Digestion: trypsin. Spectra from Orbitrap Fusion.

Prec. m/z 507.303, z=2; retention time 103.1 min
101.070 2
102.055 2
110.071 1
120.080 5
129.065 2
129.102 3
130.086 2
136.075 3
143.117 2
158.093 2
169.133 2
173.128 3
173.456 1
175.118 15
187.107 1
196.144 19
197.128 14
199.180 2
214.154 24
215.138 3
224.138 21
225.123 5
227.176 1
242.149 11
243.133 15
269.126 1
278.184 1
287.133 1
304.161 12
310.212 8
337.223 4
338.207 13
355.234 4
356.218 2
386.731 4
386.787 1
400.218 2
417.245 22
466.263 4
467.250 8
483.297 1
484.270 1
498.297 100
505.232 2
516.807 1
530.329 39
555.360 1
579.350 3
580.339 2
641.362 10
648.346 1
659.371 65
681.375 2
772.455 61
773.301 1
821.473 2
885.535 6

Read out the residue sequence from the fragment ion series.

With m/z 507.303 and charge 2+, the precursor has a neutral mass of 1012.591 Da.

y fragments, read from the C-terminus, starting with one water and one proton (19.018):
y1 175.118: +156.100 = R
y2 304.161: +129.043 = E
y3 417.245: +113.084 = L/I
y4 530.329: +113.084 = L/I
y5 659.371: +129.042 = E
y6 772.455: +113.084 = L/I
y7 885.535: +113.080 = L/I
MH+ exceeds the last y ion by 128.06, corresponding to Q

From the N-terminus, the b series, with one proton (1.007) as its origin:
b2 242.149: +241.142 = maybe L/I + Q; order not shown
b3 355.234: +113.085 = L/I

Matched to QLIELLER, 1012.592 Da calc. Note that the steps do not separate L from I.

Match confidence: high
Fragment annotation: 101.070 = a1, 102.055 = Imm-E, 158.093 = y1-NH3, 175.118 = y1, 199.180 = internal LI-CO, 214.154 = a2, 215.138 = internal IE-CO, 224.138 = b2-H2O, 225.123 = b2-NH3, 227.176 = internal LI, 242.149 = b2, 243.133 = internal IE, 287.133 = y2-NH3, 304.161 = y2, 337.223 = b3-H2O, 338.207 = b3-NH3, 355.234 = b3, 356.218 = internal LIE, 386.731 = y6^2, 400.218 = y3-NH3, 417.245 = y3, 466.263 = b4-H2O, 467.250 = b4-NH3, 498.297 = parent-H2O^2, 530.329 = y4, 579.350 = b5-H2O, 641.362 = y5-H2O, 659.371 = y5, 772.455 = y6, 821.473 = b7-H2O, 885.535 = y7